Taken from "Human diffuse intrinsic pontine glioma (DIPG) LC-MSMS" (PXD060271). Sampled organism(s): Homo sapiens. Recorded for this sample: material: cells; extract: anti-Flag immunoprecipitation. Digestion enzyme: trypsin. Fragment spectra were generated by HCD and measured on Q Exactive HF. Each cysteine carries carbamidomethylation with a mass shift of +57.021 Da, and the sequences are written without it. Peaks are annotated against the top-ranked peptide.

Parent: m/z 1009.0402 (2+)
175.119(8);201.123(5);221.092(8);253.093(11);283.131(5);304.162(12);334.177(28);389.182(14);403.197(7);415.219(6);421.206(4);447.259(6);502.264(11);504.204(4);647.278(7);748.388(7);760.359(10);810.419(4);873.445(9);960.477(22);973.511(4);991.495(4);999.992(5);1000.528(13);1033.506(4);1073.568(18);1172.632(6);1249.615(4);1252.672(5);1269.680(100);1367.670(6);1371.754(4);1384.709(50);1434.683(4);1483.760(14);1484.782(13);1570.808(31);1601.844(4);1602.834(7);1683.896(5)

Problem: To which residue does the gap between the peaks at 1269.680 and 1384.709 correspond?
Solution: Difference 115.029, in line with aspartate (D) (residue mass 115.027).

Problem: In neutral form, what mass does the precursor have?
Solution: Subtract 1.00728 from the m/z and multiply the result by 2: 2016.066 Da.

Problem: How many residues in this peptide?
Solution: Number of residues: 18.

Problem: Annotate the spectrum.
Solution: {"y1": 175.119, "y2": 304.162, "y5": 647.278, "y6": 760.359, "y7": 873.445, "y8": 960.477, "y9": 1073.568, "y10": 1172.632, "y11": 1269.680, "y12": 1384.709, "y14": 1570.808, "y15": 1683.896, "b2": 221.092, "b3": 334.177, "b4": 447.259, "b7": 748.388, "y12-NH3": 1367.670, "precursor-NH3++": 1000.528, "internal LS": 201.123, "internal LSVD": 415.219}

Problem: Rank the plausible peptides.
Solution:
* YGILSVDPVLSILNNDER [99%]

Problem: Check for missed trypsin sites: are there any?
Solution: None present.